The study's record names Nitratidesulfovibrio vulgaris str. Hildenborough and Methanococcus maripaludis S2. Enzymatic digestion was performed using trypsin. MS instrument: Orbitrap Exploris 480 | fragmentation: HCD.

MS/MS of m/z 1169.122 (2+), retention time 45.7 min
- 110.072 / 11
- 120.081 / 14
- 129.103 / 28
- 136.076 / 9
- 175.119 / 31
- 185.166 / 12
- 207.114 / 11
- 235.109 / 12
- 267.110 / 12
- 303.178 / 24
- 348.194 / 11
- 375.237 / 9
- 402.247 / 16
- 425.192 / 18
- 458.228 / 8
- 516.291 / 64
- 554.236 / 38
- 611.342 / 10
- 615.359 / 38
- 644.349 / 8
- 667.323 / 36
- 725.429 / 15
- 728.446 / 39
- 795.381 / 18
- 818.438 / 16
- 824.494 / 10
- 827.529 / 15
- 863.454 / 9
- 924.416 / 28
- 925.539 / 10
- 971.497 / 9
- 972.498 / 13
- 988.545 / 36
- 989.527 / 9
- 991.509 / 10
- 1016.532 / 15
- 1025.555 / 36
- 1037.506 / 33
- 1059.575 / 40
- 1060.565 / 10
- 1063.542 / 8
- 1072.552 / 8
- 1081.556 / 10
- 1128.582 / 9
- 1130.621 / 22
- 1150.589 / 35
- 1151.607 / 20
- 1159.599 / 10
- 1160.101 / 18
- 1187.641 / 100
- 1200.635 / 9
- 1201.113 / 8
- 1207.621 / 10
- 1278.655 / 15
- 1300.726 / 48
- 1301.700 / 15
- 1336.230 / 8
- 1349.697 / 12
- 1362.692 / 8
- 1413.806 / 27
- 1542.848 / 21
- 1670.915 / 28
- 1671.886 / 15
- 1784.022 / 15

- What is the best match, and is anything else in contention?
  WTHEIQELLGAAGINSIESLR
Probability: 99%
Close rivals: none

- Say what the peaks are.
  1187.64: y12+, 1300.73: y13+, 1059.58: y10+, 554.24: b4+, 667.32: b5+, 1025.56: y19++, 988.55: y9+, 1150.59: b9+, 1037.51: b8+, 175.12: y1+, 924.42: b7+, 1670.92: y16+, 1413.81: y14+, 1130.62: y11+, 1542.85: y15+, 1160.10: prec-H2O++, 795.38: b6+, 425.19: b3+, 818.44: y7+, 1278.66: b11+, 1349.70: b12+, 267.11: int(HE), 110.07: imm(H), 1207.62: b10+, 375.24: y3+

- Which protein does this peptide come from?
  Archaeal glutamate synthase [NADPH] (gltB, Q6M137, Methanococcus maripaludis), residues 464 to 484.

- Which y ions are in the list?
  y1, y3, y7, y9, y10, y11, y12, y13, y14, y15, y16 and y19.

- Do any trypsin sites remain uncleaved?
  No, none.

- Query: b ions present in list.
  b3, b4, b5, b6, b7, b8, b9, b10, b11 and b12.